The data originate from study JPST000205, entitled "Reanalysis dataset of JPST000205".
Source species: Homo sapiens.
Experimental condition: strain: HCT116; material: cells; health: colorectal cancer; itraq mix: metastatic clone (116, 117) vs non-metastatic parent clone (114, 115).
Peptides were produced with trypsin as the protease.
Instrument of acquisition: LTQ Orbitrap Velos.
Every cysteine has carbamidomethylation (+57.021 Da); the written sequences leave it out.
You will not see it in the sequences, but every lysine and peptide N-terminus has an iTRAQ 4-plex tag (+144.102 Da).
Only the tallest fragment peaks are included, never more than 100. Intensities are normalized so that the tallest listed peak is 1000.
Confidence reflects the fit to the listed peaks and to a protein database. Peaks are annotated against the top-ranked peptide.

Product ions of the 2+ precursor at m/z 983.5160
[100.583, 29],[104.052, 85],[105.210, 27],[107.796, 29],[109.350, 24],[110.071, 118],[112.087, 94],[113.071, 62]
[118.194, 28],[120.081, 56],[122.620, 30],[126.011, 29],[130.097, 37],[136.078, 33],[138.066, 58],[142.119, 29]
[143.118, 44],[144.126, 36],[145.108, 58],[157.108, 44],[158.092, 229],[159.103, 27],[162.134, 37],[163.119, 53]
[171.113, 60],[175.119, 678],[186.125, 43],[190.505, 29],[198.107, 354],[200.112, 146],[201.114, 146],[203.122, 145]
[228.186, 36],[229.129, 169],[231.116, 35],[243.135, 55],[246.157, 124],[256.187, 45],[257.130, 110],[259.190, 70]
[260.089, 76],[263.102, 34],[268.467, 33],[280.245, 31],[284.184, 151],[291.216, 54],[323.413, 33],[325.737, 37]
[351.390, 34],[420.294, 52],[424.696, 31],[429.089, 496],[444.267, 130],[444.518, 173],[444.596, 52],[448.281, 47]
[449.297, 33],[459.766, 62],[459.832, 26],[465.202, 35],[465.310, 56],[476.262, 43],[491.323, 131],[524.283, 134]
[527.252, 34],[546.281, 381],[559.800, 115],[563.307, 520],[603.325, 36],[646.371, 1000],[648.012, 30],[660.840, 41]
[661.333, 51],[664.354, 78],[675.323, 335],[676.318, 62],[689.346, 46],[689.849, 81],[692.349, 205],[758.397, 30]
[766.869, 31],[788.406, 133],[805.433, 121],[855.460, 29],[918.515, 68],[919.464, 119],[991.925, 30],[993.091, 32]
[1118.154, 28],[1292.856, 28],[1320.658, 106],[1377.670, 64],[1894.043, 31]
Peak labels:
m/z 646.37: y6
m/z 175.12: y1
m/z 563.31: b3
m/z 546.28: b3-NH3
m/z 675.32: b4-NH3
m/z 158.09: y1-NH3
m/z 692.35: b4
m/z 229.13: y2-NH3
m/z 203.12: internal MV-CO
m/z 788.41: b5-NH3
m/z 246.16: y2
m/z 805.43: b5
m/z 919.46: y9
m/z 559.80: b8 2+
m/z 1320.66: b10
m/z 112.09: imm(R-NH3)
m/z 104.05: imm(M)
m/z 664.35: a4
m/z 260.09: internal SDG
m/z 918.52: b6
m/z 1377.67: b11
m/z 171.11: internal GI
m/z 145.11: intact tag
m/z 120.08: imm(F)
m/z 243.14: internal EI
m/z 448.28: b2
m/z 689.35: b11 2+
m/z 157.11: y1-H2O
m/z 143.12: internal GI-CO
m/z 476.26: y4
m/z 660.84: b10 2+
m/z 603.33: b9 2+
m/z 231.12: internal MV
m/z 263.10: internal FD
Best candidate: RFDEILEASDGIMVAR, near certain, 99%
Molecular formula: C82[13C]3H140N23[15N]O27S
Monoisotopic mass: 1965.0111 Da
Error: +3.2 ppm
Share of listed intensity explained: 58%
Backbone bonds with an ion: 13 of 15
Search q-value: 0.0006
From protein: Pyruvate kinase PKM (PKM, P14618)
Location: 279-294
Observed mass: 1965.017 Da
Residues the ladder does not order: R1-F2, M13-V14